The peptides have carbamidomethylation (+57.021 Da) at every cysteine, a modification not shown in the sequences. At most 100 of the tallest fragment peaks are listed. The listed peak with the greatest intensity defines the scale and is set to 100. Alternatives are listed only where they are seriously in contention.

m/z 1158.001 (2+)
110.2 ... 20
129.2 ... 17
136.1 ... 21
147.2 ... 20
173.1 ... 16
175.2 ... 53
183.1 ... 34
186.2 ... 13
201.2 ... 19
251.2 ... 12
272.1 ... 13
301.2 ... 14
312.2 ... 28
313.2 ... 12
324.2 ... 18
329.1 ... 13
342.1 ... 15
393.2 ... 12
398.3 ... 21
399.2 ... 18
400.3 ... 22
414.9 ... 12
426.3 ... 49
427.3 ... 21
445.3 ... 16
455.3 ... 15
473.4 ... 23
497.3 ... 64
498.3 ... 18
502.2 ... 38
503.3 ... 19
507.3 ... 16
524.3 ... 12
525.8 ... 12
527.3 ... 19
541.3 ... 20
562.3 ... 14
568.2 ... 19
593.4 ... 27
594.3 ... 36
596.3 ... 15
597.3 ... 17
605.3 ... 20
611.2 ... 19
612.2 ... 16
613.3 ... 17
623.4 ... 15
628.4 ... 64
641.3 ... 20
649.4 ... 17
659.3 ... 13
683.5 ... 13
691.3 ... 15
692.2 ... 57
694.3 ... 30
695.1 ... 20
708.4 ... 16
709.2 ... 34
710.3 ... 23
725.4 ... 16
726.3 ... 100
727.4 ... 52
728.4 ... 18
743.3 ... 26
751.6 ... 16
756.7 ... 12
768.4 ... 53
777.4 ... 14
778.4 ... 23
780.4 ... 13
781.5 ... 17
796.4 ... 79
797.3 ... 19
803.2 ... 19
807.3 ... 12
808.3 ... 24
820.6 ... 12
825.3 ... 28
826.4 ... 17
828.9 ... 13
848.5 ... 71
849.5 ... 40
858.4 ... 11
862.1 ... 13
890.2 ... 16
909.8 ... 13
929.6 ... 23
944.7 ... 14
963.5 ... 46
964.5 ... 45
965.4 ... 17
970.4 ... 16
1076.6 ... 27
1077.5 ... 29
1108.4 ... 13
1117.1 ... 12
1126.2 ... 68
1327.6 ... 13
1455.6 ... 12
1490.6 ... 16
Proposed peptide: TVANSWHPENWGEDSPWM(ox)R
Match confidence: 99%
PTMs: oxidation on M18
Formula: C102H139N29O32S
Monoisotopic mass: 2313.9862 Da
Bonds covered: 9 of 18
Stretches of unproven order: T1-V2, N4-S5, P8-E13, P16-M18
Peak annotations:
110.2	imm. H
173.1	a2+
175.2	y1+
183.1	b2-H2O+
201.2	b2+
272.1	b3+
445.3	a5+
455.3	b5-H2O+
473.4	b5+
605.3	y4+
641.3	b6-H2O+
659.3	b6+
692.2	y5+
768.4	a7+
778.4	b7-H2O+
796.4	b7+
797.3	b7+ 13C
807.3	y6+
828.9	y13++
1490.6	b13-H2O+

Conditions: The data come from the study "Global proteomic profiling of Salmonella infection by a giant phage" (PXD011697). Sample: Salmonella phage SPN3US. Conditions of this sample: material: cells; medium: M9CA medium with glucose. Digestion was done with trypsin. Instrument for these spectra: Orbitrap Fusion Lumos. MS2 resolution: low (0.5 m/z tolerance).